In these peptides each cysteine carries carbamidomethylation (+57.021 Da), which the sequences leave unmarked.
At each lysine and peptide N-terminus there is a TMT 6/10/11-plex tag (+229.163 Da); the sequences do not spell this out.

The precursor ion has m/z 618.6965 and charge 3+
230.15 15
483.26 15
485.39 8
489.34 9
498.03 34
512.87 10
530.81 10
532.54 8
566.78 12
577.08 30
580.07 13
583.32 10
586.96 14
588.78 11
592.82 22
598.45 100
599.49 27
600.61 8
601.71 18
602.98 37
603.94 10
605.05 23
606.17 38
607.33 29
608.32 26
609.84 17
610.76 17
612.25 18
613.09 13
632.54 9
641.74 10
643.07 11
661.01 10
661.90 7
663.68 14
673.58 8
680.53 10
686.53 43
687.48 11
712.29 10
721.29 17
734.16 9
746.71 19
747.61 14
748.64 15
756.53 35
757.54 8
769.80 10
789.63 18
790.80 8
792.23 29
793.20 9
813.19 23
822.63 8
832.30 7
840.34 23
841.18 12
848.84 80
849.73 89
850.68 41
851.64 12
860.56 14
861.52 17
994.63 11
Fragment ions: b9++ at 686.53 | y12++ at 756.53 | y7++ at 498.03 | b11++ at 792.23 | b5 at 746.71 | y11++ at 721.29 | y4 at 483.26 | b6 at 860.56 | y7 at 994.63 | b3 at 485.39 | y5-H2O at 822.63
Proposed peptide: LAANFNPGKPNPR
ID confidence: very strong
Modifications: only the fixed ones | Calculated mass: 1853.0677 Da | Explained intensity: 18% | Species: Homo sapiens | Observed mass: 1853.068 Da

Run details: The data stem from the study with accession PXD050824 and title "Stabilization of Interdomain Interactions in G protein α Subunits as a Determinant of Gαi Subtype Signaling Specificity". The sample under study is from Homo sapiens. Proteins were cut into peptides with trypsin. These are CID spectra acquired on Orbitrap Fusion. Fragment masses are of low resolution, good to about 0.5 m/z.